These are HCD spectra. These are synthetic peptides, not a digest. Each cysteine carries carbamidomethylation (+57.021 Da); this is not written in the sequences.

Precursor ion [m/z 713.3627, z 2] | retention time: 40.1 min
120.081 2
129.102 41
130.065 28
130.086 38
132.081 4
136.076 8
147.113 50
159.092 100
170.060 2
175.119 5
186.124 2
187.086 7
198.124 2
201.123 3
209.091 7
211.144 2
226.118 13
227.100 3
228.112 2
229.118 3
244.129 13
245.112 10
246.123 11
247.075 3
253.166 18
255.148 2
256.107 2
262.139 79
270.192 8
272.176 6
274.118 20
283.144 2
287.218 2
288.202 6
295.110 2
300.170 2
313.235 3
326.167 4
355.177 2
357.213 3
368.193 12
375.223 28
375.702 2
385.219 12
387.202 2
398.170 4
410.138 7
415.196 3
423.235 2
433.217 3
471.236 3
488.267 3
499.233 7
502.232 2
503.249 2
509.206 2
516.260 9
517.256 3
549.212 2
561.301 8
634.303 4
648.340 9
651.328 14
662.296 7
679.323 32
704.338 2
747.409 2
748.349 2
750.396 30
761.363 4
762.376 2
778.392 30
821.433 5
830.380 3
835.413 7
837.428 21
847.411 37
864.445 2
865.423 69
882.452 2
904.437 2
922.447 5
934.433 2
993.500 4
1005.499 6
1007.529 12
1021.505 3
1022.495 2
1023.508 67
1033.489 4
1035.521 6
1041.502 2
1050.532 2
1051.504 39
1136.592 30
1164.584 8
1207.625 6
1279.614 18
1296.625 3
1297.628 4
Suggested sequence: IRDMYVSWLDK
ID confidence: 99%
Not ruled out: none found
Formula: C65H100N16O18S | Theoretical neutral mass: 1424.7122 Da | Error: -1.0 ppm | Share of listed intensity explained: 82% | Precursor neutral mass: 1424.711 Da | Stretches of unproven order: I1-R2
Marked peaks:
| m/z | ion |
|---|---|
| 129.102 | y1-H2O |
| 130.086 | y1-NH3 |
| 136.076 | Y immonium |
| 147.113 | y1 |
| 159.092 | W immonium |
| 201.123 | int LD-CO |
| 229.118 | int LD |
| 244.129 | y2-H2O |
| 245.112 | y2-NH3 |
| 246.123 | int SW-CO |
| 247.075 | int DM |
| 253.166 | b2-NH3 |
| 256.107 | int SW-H2O |
| 262.139 | y2 |
| 270.192 | b2 |
| 272.176 | int WL-CO |
| 274.118 | int SW |
| 295.110 | int MY |
| 300.170 | int WL |
| 357.213 | y3-H2O |
| 368.193 | b3-NH3 |
| 375.223 | y3 |
| 385.219 | b3 |
| 387.202 | int SWL |
| 410.138 | int DMY |
| 415.196 | int WLD |
| 433.217 | b7++ |
| 488.267 | a4 |
| 499.233 | b4-NH3 |
| 502.232 | int SWLD |
| 509.206 | int DMYV |
| 516.260 | b4 |
| 561.301 | y4 |
| 648.340 | y5 |
| 651.328 | a5 |
| 662.296 | b5-NH3 |
| 679.323 | b5 |
| 747.409 | y6 |
| 750.396 | a6 |
| 761.363 | b6-NH3 |
| 778.392 | b6 |
| 837.428 | a7 |
| 847.411 | b7-H2O |
| 865.423 | b7 |
| 1023.508 | a8 |
| 1033.489 | b8-H2O |
| 1041.502 | y8 |
| 1051.504 | b8 |
| 1136.592 | a9 |
| 1164.584 | b9 |
| 1279.614 | b10 |